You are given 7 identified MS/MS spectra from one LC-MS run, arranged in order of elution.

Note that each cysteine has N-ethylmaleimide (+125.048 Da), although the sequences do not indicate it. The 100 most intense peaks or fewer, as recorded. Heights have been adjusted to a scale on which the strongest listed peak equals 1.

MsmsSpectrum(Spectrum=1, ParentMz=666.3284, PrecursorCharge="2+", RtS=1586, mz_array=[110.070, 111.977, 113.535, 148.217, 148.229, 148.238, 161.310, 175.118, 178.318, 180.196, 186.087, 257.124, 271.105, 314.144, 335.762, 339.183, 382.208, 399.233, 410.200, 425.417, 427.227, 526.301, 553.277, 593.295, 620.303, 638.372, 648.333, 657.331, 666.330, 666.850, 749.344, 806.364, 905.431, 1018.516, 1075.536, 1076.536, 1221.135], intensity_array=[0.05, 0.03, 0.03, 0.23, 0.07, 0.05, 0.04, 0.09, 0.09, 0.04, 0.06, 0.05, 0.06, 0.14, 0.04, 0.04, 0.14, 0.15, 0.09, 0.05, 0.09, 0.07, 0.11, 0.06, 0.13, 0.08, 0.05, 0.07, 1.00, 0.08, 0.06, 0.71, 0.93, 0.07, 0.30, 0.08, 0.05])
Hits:
1) AGQGIVGETQTDR, very high, 99%
Fragment matches: 175.12 -> y1+ +R, 620.30 -> y5+, 749.34 -> y6+ +E, 806.36 -> y7+ +G, 905.43 -> y8+ +V, 1018.52 -> y9+ +I, 1075.54 -> y10+ +G, 257.12 -> b3+ +AGQ, 314.14 -> b4+ +G, 427.23 -> b5+ +I, 526.30 -> b6+ +V, 593.30 -> y11-H2O++, 410.20 -> b5-NH3+, 399.23 -> a5+, 657.33 -> precursor-H2O++, 666.33 -> precursor++, 186.09 -> GQ internal, 1076.54 -> y10+ isotope

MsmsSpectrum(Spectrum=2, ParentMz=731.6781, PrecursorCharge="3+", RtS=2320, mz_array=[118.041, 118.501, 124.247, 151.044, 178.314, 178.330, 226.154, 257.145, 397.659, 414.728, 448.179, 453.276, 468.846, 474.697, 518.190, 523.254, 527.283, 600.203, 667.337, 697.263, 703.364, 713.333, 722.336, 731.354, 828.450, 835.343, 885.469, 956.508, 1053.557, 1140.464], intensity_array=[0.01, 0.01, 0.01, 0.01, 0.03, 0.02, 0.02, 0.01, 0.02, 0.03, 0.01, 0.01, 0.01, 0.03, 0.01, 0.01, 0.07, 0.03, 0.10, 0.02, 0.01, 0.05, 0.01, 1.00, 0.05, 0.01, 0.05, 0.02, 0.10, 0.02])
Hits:
1) HMESDPPTASSPAGPPASSLTR, high, 90%
Fragment matches: 828.45 -> y8+, 414.73 -> y8++, 885.47 -> y9+ +G, 956.51 -> y10+ +A, 1053.56 -> y11+ +P, 527.28 -> y11++, 600.20 -> b5+, 697.26 -> b6+ +P, 397.66 -> b7++ +P, 448.18 -> b8++ +T, 1140.46 -> b11+ +ASS, 474.70 -> b9-H2O++

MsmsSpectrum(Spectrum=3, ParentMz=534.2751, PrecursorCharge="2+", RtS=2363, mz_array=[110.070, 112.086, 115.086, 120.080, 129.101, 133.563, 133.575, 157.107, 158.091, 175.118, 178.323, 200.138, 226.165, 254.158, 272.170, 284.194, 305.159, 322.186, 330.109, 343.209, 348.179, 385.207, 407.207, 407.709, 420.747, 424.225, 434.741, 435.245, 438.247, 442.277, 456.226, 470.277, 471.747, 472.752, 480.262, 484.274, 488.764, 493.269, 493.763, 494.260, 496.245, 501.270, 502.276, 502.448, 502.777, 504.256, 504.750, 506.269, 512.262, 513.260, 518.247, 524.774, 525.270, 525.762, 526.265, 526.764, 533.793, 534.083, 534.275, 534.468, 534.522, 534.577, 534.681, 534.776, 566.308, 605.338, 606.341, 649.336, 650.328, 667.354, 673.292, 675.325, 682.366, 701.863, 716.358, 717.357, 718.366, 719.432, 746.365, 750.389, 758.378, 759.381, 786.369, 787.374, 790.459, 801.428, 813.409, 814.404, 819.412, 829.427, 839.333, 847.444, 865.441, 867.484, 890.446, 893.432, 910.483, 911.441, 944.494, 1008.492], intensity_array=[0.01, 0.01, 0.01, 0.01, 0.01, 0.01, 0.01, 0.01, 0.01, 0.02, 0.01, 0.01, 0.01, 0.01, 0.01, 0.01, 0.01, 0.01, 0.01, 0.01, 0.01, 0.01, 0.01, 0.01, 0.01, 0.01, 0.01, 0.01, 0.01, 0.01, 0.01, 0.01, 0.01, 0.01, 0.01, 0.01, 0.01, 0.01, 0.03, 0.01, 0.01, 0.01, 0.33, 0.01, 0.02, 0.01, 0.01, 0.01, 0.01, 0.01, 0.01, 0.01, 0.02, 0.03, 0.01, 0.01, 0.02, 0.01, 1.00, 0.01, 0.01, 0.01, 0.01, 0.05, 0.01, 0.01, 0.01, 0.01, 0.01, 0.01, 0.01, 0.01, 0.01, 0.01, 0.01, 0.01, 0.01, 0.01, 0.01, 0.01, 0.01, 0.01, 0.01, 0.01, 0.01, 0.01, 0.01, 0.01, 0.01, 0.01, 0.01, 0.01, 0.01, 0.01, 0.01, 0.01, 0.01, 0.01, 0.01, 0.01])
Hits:
1) RPM(ox)TPFFR, very high, 99%
Fragment matches: 175.12 -> y1+ +R, 322.19 -> y2+ +F, 566.31 -> y4+ +PF, 667.35 -> y5+ +T, 911.44 -> y7+ +PM(ox), 456.23 -> y7++, 254.16 -> b2+ +RP, 746.37 -> b6+, 893.43 -> b7+ +F, 157.11 -> y1-H2O+, 158.09 -> y1-NH3+, 305.16 -> y2-NH3+, 650.33 -> y5-NH3+, 750.39 -> y6-CH4SO+, 847.44 -> y7-CH4SO+, 424.23 -> y7-CH4SO++, 438.25 -> b4-CH4SO+, 682.37 -> b6-CH4SO+, 226.17 -> a2+, 718.37 -> a6+, 865.44 -> a7+, 502.28 -> precursor-CH4SO++, 525.27 -> precursor-H2O++, 525.76 -> precursor-NH3++, 534.28 -> precursor++, 112.09 -> imm. R-NH3, 120.08 -> imm. F, 502.78 -> precursor-CH4SO++ isotope, 526.27 -> precursor-NH3++ isotope

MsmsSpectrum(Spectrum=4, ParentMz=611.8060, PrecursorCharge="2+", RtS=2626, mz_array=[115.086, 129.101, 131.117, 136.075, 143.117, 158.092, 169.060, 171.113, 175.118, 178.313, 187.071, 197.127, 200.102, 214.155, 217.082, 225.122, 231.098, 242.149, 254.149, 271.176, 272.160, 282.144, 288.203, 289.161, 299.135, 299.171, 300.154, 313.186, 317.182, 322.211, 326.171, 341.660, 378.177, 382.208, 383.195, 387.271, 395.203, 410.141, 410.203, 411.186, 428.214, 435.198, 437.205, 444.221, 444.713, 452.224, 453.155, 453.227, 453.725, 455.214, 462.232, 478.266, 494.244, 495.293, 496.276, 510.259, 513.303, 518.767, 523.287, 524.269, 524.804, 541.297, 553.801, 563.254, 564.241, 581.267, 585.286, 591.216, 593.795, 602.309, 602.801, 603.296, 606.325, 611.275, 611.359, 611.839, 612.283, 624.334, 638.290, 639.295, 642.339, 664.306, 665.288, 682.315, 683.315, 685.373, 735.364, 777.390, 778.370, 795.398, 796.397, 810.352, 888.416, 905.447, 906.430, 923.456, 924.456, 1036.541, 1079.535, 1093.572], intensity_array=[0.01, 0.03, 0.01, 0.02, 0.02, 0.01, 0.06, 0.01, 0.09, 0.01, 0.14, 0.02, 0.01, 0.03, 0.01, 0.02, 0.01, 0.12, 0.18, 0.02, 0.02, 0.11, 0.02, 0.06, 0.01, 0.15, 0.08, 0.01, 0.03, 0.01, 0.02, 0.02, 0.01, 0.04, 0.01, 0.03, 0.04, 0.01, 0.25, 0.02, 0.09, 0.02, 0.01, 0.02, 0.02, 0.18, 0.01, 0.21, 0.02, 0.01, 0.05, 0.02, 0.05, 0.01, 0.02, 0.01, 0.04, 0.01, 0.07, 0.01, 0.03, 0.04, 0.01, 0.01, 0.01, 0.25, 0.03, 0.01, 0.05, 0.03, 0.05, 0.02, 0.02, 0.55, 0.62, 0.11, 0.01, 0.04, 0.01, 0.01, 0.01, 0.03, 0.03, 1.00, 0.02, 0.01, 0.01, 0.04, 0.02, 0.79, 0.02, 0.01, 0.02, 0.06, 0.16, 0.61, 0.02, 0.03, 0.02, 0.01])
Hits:
1) EGIQLTEYNR, very high, 99%
Fragment matches: 175.12 -> y1+ +R, 289.16 -> y2+ +N, 452.22 -> y3+ +Y, 581.27 -> y4+ +E, 682.32 -> y5+ +T, 341.66 -> y5++, 795.40 -> y6+ +L, 923.46 -> y7+ +Q, 462.23 -> y7++, 1036.54 -> y8+ +I, 518.77 -> y8++, 1093.57 -> y9+ +G, 187.07 -> b2+ +EG, 300.15 -> b3+ +I, 428.21 -> b4+ +Q, 541.30 -> b5+ +L, 642.34 -> b6+ +T, 158.09 -> y1-NH3+, 435.20 -> y3-NH3+, 563.25 -> y4-H2O+, 564.24 -> y4-NH3+, 664.31 -> y5-H2O+, 665.29 -> y5-NH3+, 777.39 -> y6-H2O+, 778.37 -> y6-NH3+, 905.45 -> y7-H2O+, 906.43 -> y7-NH3+, 453.23 -> y7-H2O++, 510.26 -> y8-NH3++, 169.06 -> b2-H2O+, 282.14 -> b3-H2O+, 410.20 -> b4-H2O+, 411.19 -> b4-NH3+, 523.29 -> b5-H2O+, 524.27 -> b5-NH3+, 624.33 -> b6-H2O+, 272.16 -> a3+, 513.30 -> a5+, 602.80 -> precursor-H2O++, 143.12 -> GI-CO internal, 171.11 -> GI internal, 214.16 -> IQ-CO internal, 231.10 -> TE internal, 242.15 -> IQ internal, 299.17 -> GIQ internal, 136.08 -> imm. Y, 453.73 -> y7-H2O++ isotope, 683.32 -> y5+ isotope, 796.40 -> y6+ isotope, 924.46 -> y7+ isotope

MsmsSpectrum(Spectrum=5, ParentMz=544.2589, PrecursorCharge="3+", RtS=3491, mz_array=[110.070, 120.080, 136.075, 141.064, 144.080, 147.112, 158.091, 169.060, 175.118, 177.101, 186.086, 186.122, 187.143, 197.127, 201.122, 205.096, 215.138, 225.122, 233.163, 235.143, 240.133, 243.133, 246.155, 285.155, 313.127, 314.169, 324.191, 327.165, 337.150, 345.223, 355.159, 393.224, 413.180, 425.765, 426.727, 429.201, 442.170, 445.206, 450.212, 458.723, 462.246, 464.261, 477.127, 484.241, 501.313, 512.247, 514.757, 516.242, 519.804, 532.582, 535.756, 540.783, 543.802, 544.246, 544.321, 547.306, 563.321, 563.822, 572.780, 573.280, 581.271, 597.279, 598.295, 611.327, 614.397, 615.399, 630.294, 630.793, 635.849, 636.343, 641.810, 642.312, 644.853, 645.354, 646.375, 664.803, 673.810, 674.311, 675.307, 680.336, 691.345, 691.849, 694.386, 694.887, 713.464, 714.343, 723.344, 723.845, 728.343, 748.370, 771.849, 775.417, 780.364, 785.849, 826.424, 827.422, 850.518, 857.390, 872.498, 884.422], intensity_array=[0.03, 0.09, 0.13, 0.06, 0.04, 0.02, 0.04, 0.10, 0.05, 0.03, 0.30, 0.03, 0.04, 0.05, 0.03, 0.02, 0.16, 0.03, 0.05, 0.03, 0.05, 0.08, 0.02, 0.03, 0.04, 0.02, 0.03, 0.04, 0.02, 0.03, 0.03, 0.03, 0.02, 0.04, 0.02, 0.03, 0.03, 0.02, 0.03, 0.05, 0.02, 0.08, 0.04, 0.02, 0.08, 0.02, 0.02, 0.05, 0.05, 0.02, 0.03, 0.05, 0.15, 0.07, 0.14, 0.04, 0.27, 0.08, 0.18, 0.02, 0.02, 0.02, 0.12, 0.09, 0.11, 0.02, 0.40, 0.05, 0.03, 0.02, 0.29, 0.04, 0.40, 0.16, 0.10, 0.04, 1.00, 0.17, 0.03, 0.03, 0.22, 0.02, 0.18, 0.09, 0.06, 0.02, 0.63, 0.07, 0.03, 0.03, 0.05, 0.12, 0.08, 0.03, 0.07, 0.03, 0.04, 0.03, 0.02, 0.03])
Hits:
1) ANVSDLDRYFAM(ox)GR, very high, 99%
Fragment matches: 175.12 -> y1+ +R, 450.21 -> y4+ +AM(ox)G, 597.28 -> y5+ +F, 458.72 -> y7++ +RY, 516.24 -> y8++ +D, 572.78 -> y9++ +L, 630.29 -> y10++ +D, 673.81 -> y11++ +S, 723.34 -> y12++ +V, 780.36 -> y13++ +N, 186.09 -> b2+ +AN, 285.16 -> b3+ +V, 426.73 -> y7-CH4SO++, 484.24 -> y8-CH4SO++, 540.78 -> y9-CH4SO++, 598.30 -> y10-CH4SO++, 641.81 -> y11-CH4SO++, 664.80 -> y11-H2O++, 691.35 -> y12-CH4SO++, 714.34 -> y12-H2O++, 748.37 -> y13-CH4SO++, 771.85 -> y13-NH3++, 169.06 -> b2-NH3+, 355.16 -> b4-NH3+, 158.09 -> a2+, 120.08 -> imm. F, 136.08 -> imm. Y, 573.28 -> y9++ isotope, 630.79 -> y10++ isotope, 642.31 -> y11-CH4SO++ isotope, 674.31 -> y11++ isotope, 691.85 -> y12-CH4SO++ isotope, 723.85 -> y12++ isotope
Likely also present: ELVYSSTHVIGVGIR (3+, m/z 543.97): 243.13 -> b2+, 345.22 -> y3+, 501.31 -> y5+, 614.40 -> y6+, 713.46 -> y7+, 850.52 -> y8+

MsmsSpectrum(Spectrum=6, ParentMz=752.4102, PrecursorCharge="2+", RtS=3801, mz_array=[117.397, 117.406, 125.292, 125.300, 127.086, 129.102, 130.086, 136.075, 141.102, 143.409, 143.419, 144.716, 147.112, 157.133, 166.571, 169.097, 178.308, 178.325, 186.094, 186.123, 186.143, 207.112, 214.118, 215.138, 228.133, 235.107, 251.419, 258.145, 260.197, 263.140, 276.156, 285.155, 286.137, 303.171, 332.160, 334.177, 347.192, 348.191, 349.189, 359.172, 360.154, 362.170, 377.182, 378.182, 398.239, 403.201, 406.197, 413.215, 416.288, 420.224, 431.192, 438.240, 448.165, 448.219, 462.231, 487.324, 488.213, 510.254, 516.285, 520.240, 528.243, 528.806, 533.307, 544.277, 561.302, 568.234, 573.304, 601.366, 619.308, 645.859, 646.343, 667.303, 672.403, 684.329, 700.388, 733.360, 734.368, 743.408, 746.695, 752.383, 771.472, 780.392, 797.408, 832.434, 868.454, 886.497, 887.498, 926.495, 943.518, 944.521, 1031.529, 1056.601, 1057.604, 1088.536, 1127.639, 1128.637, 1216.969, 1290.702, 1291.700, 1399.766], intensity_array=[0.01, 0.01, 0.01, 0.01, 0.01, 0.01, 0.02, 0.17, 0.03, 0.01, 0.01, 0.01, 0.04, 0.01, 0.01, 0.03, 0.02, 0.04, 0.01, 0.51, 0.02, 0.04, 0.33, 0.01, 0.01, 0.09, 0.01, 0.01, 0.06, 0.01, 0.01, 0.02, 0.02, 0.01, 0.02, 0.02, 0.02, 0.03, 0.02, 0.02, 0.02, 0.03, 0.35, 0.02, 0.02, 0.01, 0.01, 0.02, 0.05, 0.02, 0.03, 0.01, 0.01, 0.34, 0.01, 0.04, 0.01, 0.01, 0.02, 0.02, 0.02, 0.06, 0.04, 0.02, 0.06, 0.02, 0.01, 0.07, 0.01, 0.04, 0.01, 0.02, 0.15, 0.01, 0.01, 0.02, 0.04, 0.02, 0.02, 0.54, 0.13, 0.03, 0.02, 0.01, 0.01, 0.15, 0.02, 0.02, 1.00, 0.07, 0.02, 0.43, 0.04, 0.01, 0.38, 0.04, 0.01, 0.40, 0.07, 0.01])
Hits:
1) NVYAIGDVANAGVIK, very high, 99%
Fragment matches: 147.11 -> y1+ +K, 260.20 -> y2+ +I, 416.29 -> y4+ +GV, 487.32 -> y5+ +A, 601.37 -> y6+ +N, 672.40 -> y7+ +A, 771.47 -> y8+ +V, 886.50 -> y9+ +D, 943.52 -> y10+ +G, 1056.60 -> y11+ +I, 528.81 -> y11++, 1127.64 -> y12+ +A, 1290.70 -> y13+ +Y, 645.86 -> y13++, 214.12 -> b2+ +NV, 377.18 -> b3+ +Y, 448.22 -> b4+ +A, 561.30 -> b5+ +I, 1088.54 -> b11+, 129.10 -> y1-H2O+, 130.09 -> y1-NH3+, 926.50 -> y10-NH3+, 359.17 -> b3-H2O+, 360.15 -> b3-NH3+, 431.19 -> b4-NH3+, 544.28 -> b5-NH3+, 186.12 -> a2+, 349.19 -> a3+, 420.22 -> a4+, 533.31 -> a5+, 743.41 -> precursor-H2O++, 207.11 -> YA-CO internal, 228.13 -> AGV internal, 235.11 -> YA internal, 263.14 -> VY internal, 285.16 -> VAN internal, 286.14 -> IGD internal, 334.18 -> VYA internal, 348.19 -> YAI internal, 136.08 -> imm. Y, 378.18 -> b3+ isotope, 887.50 -> y9+ isotope, 944.52 -> y10+ isotope, 1057.60 -> y11+ isotope, 1128.64 -> y12+ isotope, 1291.70 -> y13+ isotope

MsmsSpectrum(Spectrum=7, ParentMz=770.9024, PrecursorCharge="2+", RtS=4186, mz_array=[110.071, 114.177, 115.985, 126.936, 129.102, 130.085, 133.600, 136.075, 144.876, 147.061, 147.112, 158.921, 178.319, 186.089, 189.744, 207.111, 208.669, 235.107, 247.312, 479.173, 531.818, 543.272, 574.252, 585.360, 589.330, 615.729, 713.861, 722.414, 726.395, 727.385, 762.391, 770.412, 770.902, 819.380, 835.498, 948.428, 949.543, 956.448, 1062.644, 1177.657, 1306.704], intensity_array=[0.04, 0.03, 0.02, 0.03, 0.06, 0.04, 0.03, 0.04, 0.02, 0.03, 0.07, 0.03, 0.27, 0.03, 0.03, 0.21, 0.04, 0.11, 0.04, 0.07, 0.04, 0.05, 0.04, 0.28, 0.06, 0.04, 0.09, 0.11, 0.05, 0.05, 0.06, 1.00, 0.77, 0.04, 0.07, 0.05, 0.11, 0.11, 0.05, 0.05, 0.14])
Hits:
1) SFEDLNLHPDLLK, very high, 99%
Fragment matches: 147.11 -> y1+ +K, 585.36 -> y5+, 722.41 -> y6+ +H, 835.50 -> y7+ +L, 949.54 -> y8+ +N, 531.82 -> y9++ +L, 1177.66 -> y10+ +D, 589.33 -> y10++, 1306.70 -> y11+ +E, 727.39 -> y12++ +F, 235.11 -> b2+ +SF, 479.17 -> b4+ +ED, 819.38 -> b7+ +LNL, 956.45 -> b8+ +H, 129.10 -> y1-H2O+, 130.09 -> y1-NH3+, 574.25 -> b5-H2O+, 207.11 -> a2+, 762.39 -> precursor-NH3++, 770.90 -> precursor++, 110.07 -> imm. H

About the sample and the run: Organisms in this study: Yarrowia lipolytica and Rhodotorula toruloides. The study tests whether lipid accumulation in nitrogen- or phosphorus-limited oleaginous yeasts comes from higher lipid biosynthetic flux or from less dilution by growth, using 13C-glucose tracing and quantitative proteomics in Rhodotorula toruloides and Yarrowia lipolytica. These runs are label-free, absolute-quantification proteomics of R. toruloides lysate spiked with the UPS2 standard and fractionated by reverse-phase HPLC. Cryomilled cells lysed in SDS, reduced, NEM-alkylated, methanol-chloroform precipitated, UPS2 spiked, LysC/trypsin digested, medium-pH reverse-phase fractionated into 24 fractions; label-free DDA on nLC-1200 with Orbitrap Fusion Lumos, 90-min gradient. Sample details: strain: IFO0880; material: cells; method: label-free data-dependent acquisition, Orbitrap Fusion Lumos. Protease used: trypsin. Fragmentation | HCD.